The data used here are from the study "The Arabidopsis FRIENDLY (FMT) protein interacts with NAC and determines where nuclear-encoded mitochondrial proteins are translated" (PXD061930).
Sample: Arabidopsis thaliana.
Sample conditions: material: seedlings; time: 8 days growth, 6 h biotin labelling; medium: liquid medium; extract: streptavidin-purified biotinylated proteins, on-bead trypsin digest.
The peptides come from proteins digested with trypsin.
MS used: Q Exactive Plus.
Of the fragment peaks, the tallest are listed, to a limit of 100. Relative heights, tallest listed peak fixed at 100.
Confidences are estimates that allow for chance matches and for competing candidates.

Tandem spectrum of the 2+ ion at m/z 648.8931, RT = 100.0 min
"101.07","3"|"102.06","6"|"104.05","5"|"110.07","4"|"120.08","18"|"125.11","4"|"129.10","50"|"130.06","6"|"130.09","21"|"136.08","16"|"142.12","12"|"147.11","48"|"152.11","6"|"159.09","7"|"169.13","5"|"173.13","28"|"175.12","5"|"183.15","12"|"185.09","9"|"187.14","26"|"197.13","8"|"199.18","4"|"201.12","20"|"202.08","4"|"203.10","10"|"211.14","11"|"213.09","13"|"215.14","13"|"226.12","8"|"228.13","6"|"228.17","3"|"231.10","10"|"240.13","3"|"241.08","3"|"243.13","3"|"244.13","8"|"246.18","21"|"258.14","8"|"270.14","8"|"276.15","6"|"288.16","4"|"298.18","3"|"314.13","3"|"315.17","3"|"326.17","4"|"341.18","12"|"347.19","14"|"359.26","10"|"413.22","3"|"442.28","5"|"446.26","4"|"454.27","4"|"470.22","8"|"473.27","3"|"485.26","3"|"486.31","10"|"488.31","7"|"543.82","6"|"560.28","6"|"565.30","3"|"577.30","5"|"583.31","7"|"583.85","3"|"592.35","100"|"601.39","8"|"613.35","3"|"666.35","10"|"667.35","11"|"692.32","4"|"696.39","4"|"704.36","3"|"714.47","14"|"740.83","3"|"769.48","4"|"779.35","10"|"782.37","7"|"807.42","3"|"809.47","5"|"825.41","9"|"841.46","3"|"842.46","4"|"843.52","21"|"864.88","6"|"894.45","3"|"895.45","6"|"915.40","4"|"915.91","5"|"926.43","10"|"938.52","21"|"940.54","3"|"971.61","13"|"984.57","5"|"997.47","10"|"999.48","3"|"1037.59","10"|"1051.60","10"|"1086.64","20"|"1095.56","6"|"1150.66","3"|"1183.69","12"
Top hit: IPDKEILEIVK, 0.99
PTMs: none
Chemical formula: C60H105N13O18
Theoretical neutral mass: 1295.7701 Da
Explained intensity: 54%
Bond coverage: 10 of 10
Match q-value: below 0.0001
Organism: Arabidopsis thaliana
Neutral mass: 1295.772 Da
Stretches of unproven order: none
Annotation:
592.35  y10++
129.10  y1-H2O+
147.11  y1+
938.52  b8+
843.52  y7+
246.18  y2+
130.09  y1-NH3+
1086.64  y9+
714.47  y6+
213.09  internal PD
971.61  y8+
1183.69  y10+
341.18  internal PDK
183.15  a2+
211.14  b2+
486.31  y8++
1051.60  b9+
359.26  y3+
185.09  internal PD-CO
470.22  internal PDKE
601.39  y5+
258.14  internal KE
244.13  internal DK
583.31  b5+
488.31  y4+
102.06  E immonium
543.82  y9++
809.47  b7+
326.17  b3+
454.27  b4+
696.39  b6+
485.26  internal EILE
298.18  a3+
228.17  y2-H2O+
240.13  internal KE-H2O
565.30  b5-H2O+
1150.66  b10+
243.13  internal EI
Probably mixed in: LTTEEEDKAFSDMVAEK (3+), giving b2+ 215.14, y2+ 276.15, y3+ 347.19, y4+ 446.26, y5+ 577.30, y6+ 692.32, y7+ 779.35, y8+ 926.43, y9+ 997.47